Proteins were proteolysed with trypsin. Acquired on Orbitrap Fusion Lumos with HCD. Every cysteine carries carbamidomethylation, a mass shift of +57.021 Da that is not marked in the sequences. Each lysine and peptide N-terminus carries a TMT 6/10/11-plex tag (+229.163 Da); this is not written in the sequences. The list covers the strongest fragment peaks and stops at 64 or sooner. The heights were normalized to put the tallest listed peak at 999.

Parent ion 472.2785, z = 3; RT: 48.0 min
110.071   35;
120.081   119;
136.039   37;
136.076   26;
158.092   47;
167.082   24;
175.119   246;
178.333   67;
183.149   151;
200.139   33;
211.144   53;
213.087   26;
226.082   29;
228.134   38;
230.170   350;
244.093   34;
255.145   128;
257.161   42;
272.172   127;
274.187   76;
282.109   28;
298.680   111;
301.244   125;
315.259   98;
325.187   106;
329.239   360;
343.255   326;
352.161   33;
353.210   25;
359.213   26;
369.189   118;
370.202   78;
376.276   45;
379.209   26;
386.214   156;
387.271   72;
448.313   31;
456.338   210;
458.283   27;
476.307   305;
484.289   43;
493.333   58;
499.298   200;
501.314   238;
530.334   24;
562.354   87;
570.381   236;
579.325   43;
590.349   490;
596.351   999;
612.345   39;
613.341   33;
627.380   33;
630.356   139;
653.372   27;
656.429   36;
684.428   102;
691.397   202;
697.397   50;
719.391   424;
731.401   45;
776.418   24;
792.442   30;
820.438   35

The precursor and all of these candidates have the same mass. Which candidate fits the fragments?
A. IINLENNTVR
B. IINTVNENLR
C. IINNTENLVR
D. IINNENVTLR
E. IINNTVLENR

C; IINNTENLVR.

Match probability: 99%
Fragment annotation:
y1-NH3 158.09
y1 175.12
cleaved tag 230.17
y2-NH3 257.16
y2 274.19
a1 315.26
b1 343.26
y3 387.27
b2 456.34
y4-NH3 484.29
y4 501.31
b3 570.38
y5-H2O 612.35
y5 630.36
a4 656.43
b4 684.43
y6 731.40